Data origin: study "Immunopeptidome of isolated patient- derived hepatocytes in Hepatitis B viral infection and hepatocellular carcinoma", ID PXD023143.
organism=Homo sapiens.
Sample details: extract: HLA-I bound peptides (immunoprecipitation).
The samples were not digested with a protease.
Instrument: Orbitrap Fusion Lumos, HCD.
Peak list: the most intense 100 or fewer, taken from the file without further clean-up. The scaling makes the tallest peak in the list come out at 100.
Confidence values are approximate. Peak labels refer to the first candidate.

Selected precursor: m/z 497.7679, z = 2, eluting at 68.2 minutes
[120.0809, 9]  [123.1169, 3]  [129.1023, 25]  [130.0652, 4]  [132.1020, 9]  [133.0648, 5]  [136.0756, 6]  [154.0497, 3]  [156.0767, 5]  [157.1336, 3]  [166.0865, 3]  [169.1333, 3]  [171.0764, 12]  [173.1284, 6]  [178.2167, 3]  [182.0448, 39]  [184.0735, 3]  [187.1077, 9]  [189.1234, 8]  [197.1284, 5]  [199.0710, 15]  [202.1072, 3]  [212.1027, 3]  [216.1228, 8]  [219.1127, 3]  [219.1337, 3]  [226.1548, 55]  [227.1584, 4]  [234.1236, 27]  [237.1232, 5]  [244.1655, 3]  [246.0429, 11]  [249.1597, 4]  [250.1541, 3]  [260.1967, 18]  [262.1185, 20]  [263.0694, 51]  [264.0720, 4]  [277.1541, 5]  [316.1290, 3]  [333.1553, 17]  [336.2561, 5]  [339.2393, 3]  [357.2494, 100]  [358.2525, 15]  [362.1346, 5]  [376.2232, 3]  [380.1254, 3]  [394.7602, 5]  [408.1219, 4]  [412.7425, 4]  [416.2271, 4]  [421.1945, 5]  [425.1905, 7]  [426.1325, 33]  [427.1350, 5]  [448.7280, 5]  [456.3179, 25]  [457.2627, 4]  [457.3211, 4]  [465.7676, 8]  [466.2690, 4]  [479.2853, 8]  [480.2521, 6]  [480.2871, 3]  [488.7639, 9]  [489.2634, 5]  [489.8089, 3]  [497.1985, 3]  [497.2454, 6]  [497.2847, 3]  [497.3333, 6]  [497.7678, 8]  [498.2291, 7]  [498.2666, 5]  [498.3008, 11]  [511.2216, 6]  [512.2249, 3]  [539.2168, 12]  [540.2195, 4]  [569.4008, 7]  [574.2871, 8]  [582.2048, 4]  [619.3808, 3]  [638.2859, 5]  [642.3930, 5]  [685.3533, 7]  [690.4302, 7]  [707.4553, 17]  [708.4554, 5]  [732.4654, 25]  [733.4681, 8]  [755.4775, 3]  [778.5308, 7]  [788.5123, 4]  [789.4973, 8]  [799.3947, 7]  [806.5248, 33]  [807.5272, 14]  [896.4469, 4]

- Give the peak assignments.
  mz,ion
357.25,y3+
263.07,b2+
426.13,b3+
456.32,y4+
732.47,y6+
260.20,y2+
358.25,y3+ 13C
199.07,b2-CH4SO+
539.22,b4+
132.10,y1+
488.76,parent-H2O++
574.29,b5-CH4SO+
497.77,parent++
733.47,y6+ 13C
465.77,parent-CH4SO++
569.40,y5+
136.08,imm(Y)
511.22,a4+
362.13,b3-CH4SO+
427.14,b3+ 13C
489.26,parent-H2O++ 13C
498.27,parent++ 13C
638.29,b5+
540.22,b4+ 13C
466.27,parent-CH4SO++ 13C
457.32,y4+ 13C
264.07,b2+ 13C
408.12,b3-H2O+
339.24,y3-H2O+
376.22,YLV internal
512.22,a4+ 13C

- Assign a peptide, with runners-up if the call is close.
  DM(ox)YLVPKL 99%

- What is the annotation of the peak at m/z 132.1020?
  m/z 132.1020 corresponds to y1+, i.e. the last residue (L), charge 1+.